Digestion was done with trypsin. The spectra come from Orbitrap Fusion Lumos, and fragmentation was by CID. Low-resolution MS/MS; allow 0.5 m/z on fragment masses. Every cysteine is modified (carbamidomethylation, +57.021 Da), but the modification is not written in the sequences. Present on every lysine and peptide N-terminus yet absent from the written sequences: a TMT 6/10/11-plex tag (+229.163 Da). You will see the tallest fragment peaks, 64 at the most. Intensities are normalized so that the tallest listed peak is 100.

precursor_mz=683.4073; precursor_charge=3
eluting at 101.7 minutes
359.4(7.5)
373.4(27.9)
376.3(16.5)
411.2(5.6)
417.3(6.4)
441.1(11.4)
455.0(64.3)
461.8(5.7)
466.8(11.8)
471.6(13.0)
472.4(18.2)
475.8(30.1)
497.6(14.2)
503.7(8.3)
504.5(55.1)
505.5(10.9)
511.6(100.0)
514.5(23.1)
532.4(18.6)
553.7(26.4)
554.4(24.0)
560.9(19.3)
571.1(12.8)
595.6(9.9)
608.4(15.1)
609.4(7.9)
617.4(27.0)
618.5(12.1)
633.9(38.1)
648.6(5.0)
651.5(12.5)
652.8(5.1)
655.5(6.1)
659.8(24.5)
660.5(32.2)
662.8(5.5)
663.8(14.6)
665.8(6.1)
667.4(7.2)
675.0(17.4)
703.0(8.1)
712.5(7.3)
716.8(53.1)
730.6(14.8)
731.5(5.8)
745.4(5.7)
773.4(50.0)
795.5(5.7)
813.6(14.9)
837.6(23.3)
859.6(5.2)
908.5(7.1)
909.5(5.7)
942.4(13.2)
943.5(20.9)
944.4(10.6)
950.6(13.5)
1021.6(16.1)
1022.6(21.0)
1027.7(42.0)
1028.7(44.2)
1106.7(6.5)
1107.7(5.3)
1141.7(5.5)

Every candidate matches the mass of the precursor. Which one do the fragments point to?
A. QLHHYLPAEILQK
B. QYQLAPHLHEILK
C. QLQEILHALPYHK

(A)
b and y ions matched: 21 for A, 4 for B and 4 for C.

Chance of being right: 0.99
What each peak is:
m/z 511.6: b6++
m/z 455.0: b5++
m/z 504.5: y2
m/z 716.8: b10++
m/z 773.4: b11++
m/z 1027.7: y7
m/z 373.4: b4++
m/z 617.4: y3
m/z 659.8: b9++
m/z 514.5: y7++
m/z 376.3: y1
m/z 1021.6: b6
m/z 608.4: b3
m/z 730.6: y4
m/z 571.1: y8++
m/z 618.5: y3 13C
m/z 505.5: y2 13C
m/z 595.6: b8++
m/z 609.4: b3 13C
m/z 908.5: b5
m/z 731.5: y4 13C
m/z 745.4: b4
m/z 859.6: y5